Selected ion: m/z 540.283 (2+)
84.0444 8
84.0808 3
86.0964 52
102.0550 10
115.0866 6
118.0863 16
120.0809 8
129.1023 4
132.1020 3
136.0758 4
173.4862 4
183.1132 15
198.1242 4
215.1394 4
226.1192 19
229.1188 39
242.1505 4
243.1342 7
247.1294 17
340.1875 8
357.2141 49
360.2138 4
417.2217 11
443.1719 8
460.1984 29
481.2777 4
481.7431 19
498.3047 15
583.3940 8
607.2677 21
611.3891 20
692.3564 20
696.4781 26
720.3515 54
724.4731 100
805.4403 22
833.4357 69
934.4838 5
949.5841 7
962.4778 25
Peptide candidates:
1) RMGDFLIEV (confidence 0.99)
Mods: none
Formula: C48H78N12O14S
Backbone bonds with an ion: 5 of 8
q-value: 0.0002
Taxon: Homo sapiens
Peak assignments: 84.0444: imm E-H2O, 86.0964: imm L/I, 102.0550: imm E, 118.0863: y1+, 120.0809: imm F, 215.1394: internal-IE-CO, 229.1188: y2-H2O+, 243.1342: internal-IE, 247.1294: y2+, 360.2138: y3+, 417.2217: b7++, 443.1719: b4-NH3+, 460.1984: b4+, 481.7431: b8++, 607.2677: b5+, 692.3564: a6+, 720.3515: b6+, 805.4403: a7+, 833.4357: b7+, 934.4838: a8+, 962.4778: b8+
Probable co-eluting peptide: RVLELIPQI, 2+, precursor 540.84. Ions: 132.1020: y1+, 357.2141: y3+, 498.3047: b4+, 611.3891: b5+, 724.4731: b6+, 949.5841: b8+

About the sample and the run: The sample comes from Homo sapiens. Conditions of this sample: run type: fraction series; strain: SK-N-MC expressing HLA-A*02:01; material: cells; health: Ewing sarcoma; treatment: interferon gamma; dose: 100 IU/mL; time: 24 h; extract: HLA class I peptides (bb7.2 immunoprecipitation); fraction: 3. No protease step here; the peptides were measured undigested. Run on Orbitrap Fusion, fragmented with HCD.